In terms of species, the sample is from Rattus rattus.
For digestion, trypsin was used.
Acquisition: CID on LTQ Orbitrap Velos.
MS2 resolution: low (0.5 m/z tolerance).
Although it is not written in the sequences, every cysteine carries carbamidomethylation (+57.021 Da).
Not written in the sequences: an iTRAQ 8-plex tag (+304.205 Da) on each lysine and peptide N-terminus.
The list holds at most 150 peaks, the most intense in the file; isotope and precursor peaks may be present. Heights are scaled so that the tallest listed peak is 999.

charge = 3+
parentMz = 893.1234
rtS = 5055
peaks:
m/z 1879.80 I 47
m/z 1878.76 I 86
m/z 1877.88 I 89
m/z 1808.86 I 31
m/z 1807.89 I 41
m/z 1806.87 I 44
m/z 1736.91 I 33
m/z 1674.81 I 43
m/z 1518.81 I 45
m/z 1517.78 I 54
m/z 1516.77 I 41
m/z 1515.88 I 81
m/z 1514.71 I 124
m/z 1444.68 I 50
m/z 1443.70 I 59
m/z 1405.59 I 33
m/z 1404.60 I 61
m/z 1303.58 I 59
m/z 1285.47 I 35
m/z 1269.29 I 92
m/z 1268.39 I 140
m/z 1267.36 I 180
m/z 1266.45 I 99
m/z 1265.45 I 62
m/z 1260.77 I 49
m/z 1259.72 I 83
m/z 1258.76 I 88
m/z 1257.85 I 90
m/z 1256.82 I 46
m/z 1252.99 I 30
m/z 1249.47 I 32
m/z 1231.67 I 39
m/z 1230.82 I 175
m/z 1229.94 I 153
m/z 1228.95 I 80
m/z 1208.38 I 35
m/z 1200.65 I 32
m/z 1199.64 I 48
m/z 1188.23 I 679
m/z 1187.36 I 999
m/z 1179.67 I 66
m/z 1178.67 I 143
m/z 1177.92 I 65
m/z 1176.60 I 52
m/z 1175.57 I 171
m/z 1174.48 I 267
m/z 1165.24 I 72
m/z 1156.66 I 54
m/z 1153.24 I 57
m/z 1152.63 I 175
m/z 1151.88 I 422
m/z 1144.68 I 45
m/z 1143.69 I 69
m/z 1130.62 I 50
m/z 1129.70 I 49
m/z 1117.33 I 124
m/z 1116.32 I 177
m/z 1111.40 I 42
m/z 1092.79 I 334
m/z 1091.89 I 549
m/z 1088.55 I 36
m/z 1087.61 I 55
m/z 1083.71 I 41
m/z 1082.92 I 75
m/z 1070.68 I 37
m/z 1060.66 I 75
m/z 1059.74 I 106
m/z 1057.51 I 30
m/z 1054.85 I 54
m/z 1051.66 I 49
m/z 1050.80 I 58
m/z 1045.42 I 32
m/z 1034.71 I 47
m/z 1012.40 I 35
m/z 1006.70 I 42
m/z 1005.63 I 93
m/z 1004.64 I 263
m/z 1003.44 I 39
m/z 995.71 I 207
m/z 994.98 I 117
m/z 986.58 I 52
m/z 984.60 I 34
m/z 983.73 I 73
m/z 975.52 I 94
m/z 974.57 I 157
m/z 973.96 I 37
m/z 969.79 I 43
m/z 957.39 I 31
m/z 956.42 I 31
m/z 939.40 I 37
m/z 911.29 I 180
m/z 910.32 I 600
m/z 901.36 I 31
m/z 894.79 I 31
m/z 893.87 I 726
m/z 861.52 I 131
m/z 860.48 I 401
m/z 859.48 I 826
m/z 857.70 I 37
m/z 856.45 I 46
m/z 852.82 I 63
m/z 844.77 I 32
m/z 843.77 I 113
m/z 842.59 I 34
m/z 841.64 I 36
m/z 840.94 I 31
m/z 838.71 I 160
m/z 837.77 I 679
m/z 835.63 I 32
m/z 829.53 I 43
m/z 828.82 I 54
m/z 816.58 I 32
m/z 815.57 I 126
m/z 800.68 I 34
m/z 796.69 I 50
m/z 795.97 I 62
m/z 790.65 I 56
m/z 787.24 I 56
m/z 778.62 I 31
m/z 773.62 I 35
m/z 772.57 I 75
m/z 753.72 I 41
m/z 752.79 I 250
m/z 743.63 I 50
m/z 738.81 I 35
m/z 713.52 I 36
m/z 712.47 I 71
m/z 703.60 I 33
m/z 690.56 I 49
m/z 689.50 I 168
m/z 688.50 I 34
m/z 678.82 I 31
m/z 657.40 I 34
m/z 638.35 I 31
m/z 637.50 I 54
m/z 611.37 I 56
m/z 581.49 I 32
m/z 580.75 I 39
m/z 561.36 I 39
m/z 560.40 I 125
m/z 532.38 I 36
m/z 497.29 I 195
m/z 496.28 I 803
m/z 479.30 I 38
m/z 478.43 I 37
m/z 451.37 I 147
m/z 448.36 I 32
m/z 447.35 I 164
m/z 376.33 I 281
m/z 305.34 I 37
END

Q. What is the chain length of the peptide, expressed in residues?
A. It has 21 residues.

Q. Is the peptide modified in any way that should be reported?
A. Nope.

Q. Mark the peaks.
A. 859.48 -> y7, 496.28 -> y4, 837.77 -> y14++, 910.32 -> b14++, 1091.89 -> b17++, 1151.88 -> y20++, 860.48 -> y7 isotope, 376.33 -> b1, 1174.48 -> y10, 1004.64 -> b7, 752.79 -> b11++, 497.29 -> y4 isotope, 1116.32 -> y19++, 1175.57 -> y10 isotope, 689.50 -> b4, 447.35 -> b2, 974.57 -> y8, 560.40 -> b3, 994.98 -> y17++, 843.77 -> b13-H2O++, 1059.74 -> y18++, 975.52 -> y8 isotope, 1005.63 -> b7 isotope, 772.57 -> b5-H2O, 983.73 -> b15++, 712.47 -> y6, 1143.69 -> b8-NH3, 795.97 -> b12++, 1404.60 -> y12, 1303.58 -> y11, 611.37 -> y5, 790.65 -> b5, 1087.61 -> y9, 1517.78 -> y13, 690.56 -> b4 isotope, 1256.82 -> b9-NH3, 1518.81 -> y13 isotope, 1144.68 -> b8-NH3 isotope, 561.36 -> b3 isotope, 479.30 -> y4-NH3, 713.52 -> y6 isotope, 1088.55 -> y9 isotope, 773.62 -> b5-H2O isotope, 1405.59 -> y12 isotope, 448.36 -> b2 isotope

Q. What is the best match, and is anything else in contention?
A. AALETVDRLTESLDFTDYASR, confident

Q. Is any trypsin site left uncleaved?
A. 1 in total, after R8.

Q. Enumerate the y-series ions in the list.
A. y4, y5, y6, y7, y8, y9, y10, y11, y12, y13, y14, y17, y18, y19 and y20.

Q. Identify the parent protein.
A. Serine/threonine-protein kinase mTOR (Mtor, P42346, Rattus norvegicus), residues 1134 to 1154.

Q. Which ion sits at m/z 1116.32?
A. For m/z 1116.32, the assignment is y19++: the last 19 residues (LETVDRLTESLDFTDYASR), charge 2+.